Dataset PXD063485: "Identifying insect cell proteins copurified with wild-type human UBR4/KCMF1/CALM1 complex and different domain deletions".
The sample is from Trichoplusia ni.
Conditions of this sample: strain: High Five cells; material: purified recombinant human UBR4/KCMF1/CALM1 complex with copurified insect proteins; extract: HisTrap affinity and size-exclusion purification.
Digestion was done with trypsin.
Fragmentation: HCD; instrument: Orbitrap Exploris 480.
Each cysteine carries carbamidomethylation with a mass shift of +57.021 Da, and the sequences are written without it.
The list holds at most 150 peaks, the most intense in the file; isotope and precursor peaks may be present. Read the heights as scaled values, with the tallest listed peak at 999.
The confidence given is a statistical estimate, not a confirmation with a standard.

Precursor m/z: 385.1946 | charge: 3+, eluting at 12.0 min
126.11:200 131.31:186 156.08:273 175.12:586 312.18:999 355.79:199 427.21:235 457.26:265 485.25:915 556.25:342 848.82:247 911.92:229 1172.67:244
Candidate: ARQELEDHR, very high
PTMs: none; Elemental formula: C46H76N18O17; Monoisotopic mass: 1152.5636 Da; Precursor mass error: -1.4 ppm; Share of listed intensity explained: 68%; Cleavages seen: 5 of 8; Neutral mass: 1152.562 Da; Order taken from the database: A1-E4
Peak annotations: 312.18 y2, 485.25 b4, 175.12 y1, 556.25 y4, 457.26 a4, 427.21 y3